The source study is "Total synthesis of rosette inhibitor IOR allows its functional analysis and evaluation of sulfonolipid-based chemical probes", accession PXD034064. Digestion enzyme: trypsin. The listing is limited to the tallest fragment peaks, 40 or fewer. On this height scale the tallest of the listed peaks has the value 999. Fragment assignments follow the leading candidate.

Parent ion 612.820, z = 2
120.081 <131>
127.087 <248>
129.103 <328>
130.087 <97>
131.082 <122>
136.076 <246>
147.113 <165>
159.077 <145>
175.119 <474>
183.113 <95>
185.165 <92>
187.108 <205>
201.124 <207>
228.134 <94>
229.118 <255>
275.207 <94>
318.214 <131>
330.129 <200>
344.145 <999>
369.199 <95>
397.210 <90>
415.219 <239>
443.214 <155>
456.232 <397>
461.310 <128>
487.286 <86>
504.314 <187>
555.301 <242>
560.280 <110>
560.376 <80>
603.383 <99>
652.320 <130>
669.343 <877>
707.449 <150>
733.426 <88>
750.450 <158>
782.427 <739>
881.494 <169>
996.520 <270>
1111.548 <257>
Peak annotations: 175.119 (y1); 369.199 (y3); 456.232 (y4); 555.301 (y5); 669.343 (y6); 782.427 (y7); 881.494 (y8); 996.520 (y9); 1111.548 (y10); 229.118 (b2); 344.145 (b3); 443.214 (b4); 201.124 (a2); 415.219 (a4); 187.108 (internal VS); 228.134 (internal IN); 330.129 (internal DDV)
Assignment: IDDVINVSGHR
Confidence: 99%
Alternatives: none
Elemental formula: C51H85N17O18
Theoretical neutral mass: 1223.6258 Da
Explained intensity: 65%
Backbone bonds with an ion: 9 of 10
Protein match: acetate--CoA ligase (PTSG_13092, F2UQ76)
Residues: 351-361
Organism: Salpingoeca rosetta